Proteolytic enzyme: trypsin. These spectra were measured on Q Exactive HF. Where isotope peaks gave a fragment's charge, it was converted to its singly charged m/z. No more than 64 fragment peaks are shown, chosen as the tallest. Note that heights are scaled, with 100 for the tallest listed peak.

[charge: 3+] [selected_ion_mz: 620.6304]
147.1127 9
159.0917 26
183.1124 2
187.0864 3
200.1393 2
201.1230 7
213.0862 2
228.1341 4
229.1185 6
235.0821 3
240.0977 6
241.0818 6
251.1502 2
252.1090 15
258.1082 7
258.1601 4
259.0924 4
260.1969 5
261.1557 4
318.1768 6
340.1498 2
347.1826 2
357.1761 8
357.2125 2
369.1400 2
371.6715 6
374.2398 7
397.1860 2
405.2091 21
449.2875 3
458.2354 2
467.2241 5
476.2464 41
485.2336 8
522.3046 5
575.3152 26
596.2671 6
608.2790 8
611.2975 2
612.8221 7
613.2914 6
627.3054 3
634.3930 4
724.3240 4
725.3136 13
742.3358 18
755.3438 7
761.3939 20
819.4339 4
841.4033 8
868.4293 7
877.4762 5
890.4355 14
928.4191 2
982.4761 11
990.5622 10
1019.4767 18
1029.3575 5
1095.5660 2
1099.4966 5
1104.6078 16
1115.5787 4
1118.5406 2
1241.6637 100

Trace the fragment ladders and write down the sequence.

Precursor at m/z 620.6304 and 3+, hence neutral mass 1858.869 Da.

y series, read from the C-terminus, starting from water plus a proton (19.018):
y1 147.1127: +128.0949 = K
y2 261.1557: +114.0430 = N
y3 318.1768: +57.0211 = G
y4 405.2091: +87.0323 = S
y5 476.2464: +71.0373 = A
y6 575.3152: +99.0688 = V
y7 761.3939: +186.0787 = W
y8 890.4355: +129.0416 = E
y9 1019.4767: +129.0412 = E
y10 1118.5406: +99.0639 = V
Interval from the last y ion to the full peptide (MH+): 741.34 = a gap (residues unknown)

b series, reading in from the N-terminus, initial value a proton (1.007):
b2 258.1082: +257.1009 = a gap that fits A + W, or E + Q (order open)
b3 357.1761: +99.0679 = V
b4 485.2336: +128.0575 = Q
b5 613.2914: +128.0578 = Q
b6 742.3358: +129.0444 = E
b7 841.4033: +99.0675 = V
b9 1099.4966: +258.0933 = a gap consistent with E + E

These singly charged ions give only part of the sequence: [257.1009 Da]VQQEVEEWVASGNK.

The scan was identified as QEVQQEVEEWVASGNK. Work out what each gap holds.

257.1009 Da is QE, whose residues add up to 257.101.
Peptide mass: 1858.870 Da (calculated).

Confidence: 99%
What each peak is: 147.11 y1; 159.09 imm. W; 200.14 int VQ-CO; 201.12 int EV-CO; 228.13 int VQ; 229.12 int EV; 240.10 b2-H2O; 241.08 b2-NH3; 258.11 b2; 259.09 int EE; 261.16 y2; 318.18 y3; 340.15 b3-NH3; 357.18 b3; 405.21 y4; 458.24 y5-H2O; 467.22 b4-H2O; 476.25 y5; 485.23 b4; 575.32 y6; 596.27 b5-NH3; 613.29 b5; 724.32 b6-H2O; 725.31 b6-NH3; 742.34 b6; 761.39 y7; 841.40 b7; 890.44 y8; 1019.48 y9; 1099.50 b9; 1118.54 y10